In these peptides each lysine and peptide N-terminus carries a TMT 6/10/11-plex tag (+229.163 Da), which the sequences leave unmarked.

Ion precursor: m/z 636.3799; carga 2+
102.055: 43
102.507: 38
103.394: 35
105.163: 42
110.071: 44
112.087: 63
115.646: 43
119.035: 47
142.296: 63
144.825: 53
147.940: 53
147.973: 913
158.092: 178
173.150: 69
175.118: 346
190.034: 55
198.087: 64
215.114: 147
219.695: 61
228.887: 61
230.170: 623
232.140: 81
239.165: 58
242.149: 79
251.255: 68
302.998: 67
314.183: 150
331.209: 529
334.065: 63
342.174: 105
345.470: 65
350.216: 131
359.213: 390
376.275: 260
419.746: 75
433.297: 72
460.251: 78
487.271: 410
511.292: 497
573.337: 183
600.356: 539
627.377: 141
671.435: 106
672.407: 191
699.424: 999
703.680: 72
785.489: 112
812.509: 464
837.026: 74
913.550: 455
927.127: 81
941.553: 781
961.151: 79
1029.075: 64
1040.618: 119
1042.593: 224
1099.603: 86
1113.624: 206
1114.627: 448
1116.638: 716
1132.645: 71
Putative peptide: EQLVIEVGR
How sure: 99%
Chemical formula: C53[13C]4H99N14[15N]O17; Theoretical neutral mass: 1270.7448 Da; Mass error: +0.4 ppm; Matched intensity: 57%; Bond coverage: 8 of 8; Order taken from the database: none
Peak annotations: 699.424 is b4, 941.553 is b6, 230.170 is tag ion, 600.356 is b3, 331.209 is y3, 812.509 is b5, 913.550 is y8, 487.271 is b2, 359.213 is b1, 175.118 is y1, 672.407 is y6, 573.337 is y5, 158.092 is y1-NH3, 314.183 is y3-NH3, 215.114 is y2-NH3, 627.377 is precursor-H2O²⁺, 1040.618 is b7, 785.489 is y7, 232.140 is y2, 242.149 is QL internal, 460.251 is y4, 112.087 is immonium R-NH3, 102.055 is immonium E

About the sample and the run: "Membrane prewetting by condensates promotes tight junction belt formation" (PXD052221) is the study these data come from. This sample is of Canis lupus familiaris origin. Conditions of this sample: strain: MDCK-II. Enzyme: trypsin. Instrument = Orbitrap Fusion Lumos.